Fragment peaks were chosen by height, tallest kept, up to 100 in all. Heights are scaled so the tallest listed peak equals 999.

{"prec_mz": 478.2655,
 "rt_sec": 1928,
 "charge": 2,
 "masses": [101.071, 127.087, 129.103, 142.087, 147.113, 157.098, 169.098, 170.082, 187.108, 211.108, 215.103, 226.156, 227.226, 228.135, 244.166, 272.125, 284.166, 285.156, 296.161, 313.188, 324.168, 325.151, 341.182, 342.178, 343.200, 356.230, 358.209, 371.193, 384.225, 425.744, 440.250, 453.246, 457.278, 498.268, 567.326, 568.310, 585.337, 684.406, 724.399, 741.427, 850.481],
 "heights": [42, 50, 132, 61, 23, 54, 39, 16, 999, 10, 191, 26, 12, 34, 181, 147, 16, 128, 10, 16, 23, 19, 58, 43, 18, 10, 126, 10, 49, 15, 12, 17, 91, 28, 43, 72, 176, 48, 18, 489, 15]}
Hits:
  DVGVQVNPK, very strong
Error: +3.1 ppm | Intensity explained: 89% | From protein: Zygote arrest protein 1 (zar1, Q7T3T8) | Location: 76-84 | Neutral mass: 954.516 Da | Residues whose order the peaks leave open: D1-V2
Assignments:
ion	m/z
a(2)	187.108
y(7)	741.427
b(2)	215.103
y(2)	244.166
y(5)	585.337
b(3)	272.125
y(1)-H2O	129.103
int(GVQ)	285.156
y(3)	358.209
y(4)	457.278
y(5)-NH3	568.310
y(3)-NH3	341.182
int(VG)	157.098
int(VGVQ)	384.225
y(6)	684.406
int(QVN)	342.178
imm(Q)	101.071
int(VQ)	228.135
y(2)-H2O	226.156
y(1)	147.113
y(7)-NH3	724.399
a(4)	343.200
y(4)-NH3	440.250
b(4)	371.193

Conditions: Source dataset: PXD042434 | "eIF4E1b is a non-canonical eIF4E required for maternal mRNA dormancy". Taxon: Danio rerio. Digestion was done with trypsin. Frag. method: HCD.